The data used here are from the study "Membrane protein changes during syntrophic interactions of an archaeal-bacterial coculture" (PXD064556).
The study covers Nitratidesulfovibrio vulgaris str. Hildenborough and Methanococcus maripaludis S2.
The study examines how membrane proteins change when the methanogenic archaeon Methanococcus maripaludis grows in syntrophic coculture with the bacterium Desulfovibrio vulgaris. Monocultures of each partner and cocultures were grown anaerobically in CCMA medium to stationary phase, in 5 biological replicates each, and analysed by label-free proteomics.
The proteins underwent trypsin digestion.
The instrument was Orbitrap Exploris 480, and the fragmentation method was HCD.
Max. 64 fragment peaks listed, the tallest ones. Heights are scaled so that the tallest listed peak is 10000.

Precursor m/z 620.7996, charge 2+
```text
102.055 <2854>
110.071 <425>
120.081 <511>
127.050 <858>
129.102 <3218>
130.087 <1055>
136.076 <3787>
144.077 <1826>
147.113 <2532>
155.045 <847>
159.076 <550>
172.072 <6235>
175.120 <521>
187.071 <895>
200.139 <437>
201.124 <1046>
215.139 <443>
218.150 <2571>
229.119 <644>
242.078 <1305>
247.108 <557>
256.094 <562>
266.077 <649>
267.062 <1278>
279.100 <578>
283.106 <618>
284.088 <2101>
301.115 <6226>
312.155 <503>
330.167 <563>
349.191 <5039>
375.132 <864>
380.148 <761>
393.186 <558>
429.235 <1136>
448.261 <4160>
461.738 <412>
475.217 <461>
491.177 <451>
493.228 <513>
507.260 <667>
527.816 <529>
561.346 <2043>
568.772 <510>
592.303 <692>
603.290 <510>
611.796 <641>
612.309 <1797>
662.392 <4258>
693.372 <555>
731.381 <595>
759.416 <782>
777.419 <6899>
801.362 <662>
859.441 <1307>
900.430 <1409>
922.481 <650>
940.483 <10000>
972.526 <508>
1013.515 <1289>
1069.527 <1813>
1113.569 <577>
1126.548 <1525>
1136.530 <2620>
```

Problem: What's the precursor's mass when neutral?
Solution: First m/z − 1.00728, then × 2: 1239.585 Da.

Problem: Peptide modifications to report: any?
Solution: No modification to report.

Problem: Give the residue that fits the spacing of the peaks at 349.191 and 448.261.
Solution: Observed difference: 99.070. Matching residue: valine (V). Residue mass: 99.068.

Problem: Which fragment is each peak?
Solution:
147.113	y1 +K
218.150	y2 +A
349.191	y3 +M
448.261	y4 +V
561.346	y5 +I
662.392	y6 +T
777.419	y7 +D
940.483	y8 +Y
1069.527	y9 +E
1126.548	y10 +G
172.072	b2 +NG
301.115	b3 +E
129.102	y1-H2O
130.087	y1-NH3
200.139	y2-H2O
201.124	y2-NH3
759.416	y7-H2O
922.481	y8-H2O
461.738	y8-H2O 2+
155.045	b2-NH3
283.106	b3-H2O
284.088	b3-NH3
144.077	a2
611.796	parent-H2O 2+
159.076	int GE-CO
187.071	int GE
215.139	int TI
279.100	int YD
312.155	int DTI-H2O
330.167	int DTI
380.148	int YDT
429.235	int DTIV
493.228	int YDTI
102.055	immonium E
136.076	immonium Y

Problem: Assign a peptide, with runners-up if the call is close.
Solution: NGEYDTIVMAK
How sure: near certain

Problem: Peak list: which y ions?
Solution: y1, y2, y3, y4, y5, y6, y7, y8, y9 and y10.

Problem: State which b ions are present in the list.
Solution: b2 and b3.